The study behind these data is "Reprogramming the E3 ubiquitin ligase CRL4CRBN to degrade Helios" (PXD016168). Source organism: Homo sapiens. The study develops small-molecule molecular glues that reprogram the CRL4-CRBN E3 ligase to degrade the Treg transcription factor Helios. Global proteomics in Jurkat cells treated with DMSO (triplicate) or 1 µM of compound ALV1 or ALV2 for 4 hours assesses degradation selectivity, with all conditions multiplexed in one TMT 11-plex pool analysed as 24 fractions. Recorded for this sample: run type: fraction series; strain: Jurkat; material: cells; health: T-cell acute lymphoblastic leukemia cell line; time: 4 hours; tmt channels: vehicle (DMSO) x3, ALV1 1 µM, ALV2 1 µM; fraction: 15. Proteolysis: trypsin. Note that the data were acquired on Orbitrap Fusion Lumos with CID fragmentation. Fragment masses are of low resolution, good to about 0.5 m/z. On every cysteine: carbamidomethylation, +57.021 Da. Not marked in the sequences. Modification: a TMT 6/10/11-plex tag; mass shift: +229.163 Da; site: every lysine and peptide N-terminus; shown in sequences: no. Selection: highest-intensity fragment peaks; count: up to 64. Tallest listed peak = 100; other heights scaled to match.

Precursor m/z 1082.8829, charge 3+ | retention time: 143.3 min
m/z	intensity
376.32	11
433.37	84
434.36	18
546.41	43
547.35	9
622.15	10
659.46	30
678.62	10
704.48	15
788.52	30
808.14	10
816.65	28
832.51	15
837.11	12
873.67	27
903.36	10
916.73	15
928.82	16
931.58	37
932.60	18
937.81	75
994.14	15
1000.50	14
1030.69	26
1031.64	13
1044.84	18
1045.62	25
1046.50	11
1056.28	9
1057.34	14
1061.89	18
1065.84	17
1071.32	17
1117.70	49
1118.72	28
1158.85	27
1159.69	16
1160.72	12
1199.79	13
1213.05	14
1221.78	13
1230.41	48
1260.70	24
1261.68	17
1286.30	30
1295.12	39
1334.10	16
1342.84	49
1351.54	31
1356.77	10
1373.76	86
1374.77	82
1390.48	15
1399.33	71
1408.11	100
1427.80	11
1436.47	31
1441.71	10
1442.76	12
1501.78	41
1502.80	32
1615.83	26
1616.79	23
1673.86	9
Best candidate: FPDDQVNNTIQNGGGDDLSNQELIGK
Assignment confidence: 99%
PTMs: only the fixed ones
Chemical formula: C132[13C]8H222N36[15N]2O50
Theoretical neutral mass: 3245.6206 Da
Intensity explained: 74%
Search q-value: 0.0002
Order not shown by the fragments: F1-D4, G14-L18
Explained peaks:
376.32	11	y_1
433.37	84	y_2
434.36	18	y_2+i
546.41	43	y_3
547.35	9	y_3+i
622.15	10	unknown
659.46	30	y_4
678.62	10	unknown
704.48	15	b_4
788.52	30	y_5
808.14	10	unknown
816.65	28	y_14^2
832.51	15	b_5
837.11	12	b_13^2
873.67	27	y_15^2
903.36	10	unknown
916.73	15	y_6
928.82	16	unknown
931.58	37	b_6
932.60	18	b_6+i
937.81	75	y_16^2
994.14	15	y_17^2
1000.50	14	unknown
1030.69	26	y_7
1031.64	13	y_7+i
1044.84	18	y_18^2
1045.62	25	b_7
1046.50	11	b_7+i
1056.28	9	unknown
1057.34	14	unknown
1061.89	18	unknown
1065.84	17	b_18^2
1071.32	17	unknown
1117.70	49	y_8
1118.72	28	y_8+i
1158.85	27	y_20^2
1159.69	16	unknown
1160.72	12	unknown
1199.79	13	unknown
1213.05	14	unknown
1221.78	13	unknown
1230.41	48	b_21^2
1260.70	24	b_9
1261.68	17	b_9+i
1286.30	30	unknown
1295.12	39	unknown
1334.10	16	unknown
1342.84	49	unknown
1351.54	31	b_23^2
1356.77	10	b_10-NH3
1373.76	86	b_10
1374.77	82	b_10+i
1390.48	15	unknown
1399.33	71	unknown
1408.11	100	b_24^2
1427.80	11	unknown
1436.47	31	b_25^2
1441.71	10	unknown
1442.76	12	y_11-H2O
1501.78	41	b_11
1502.80	32	b_11+i
1615.83	26	b_12
1616.79	23	b_12+i
1673.86	9	unknown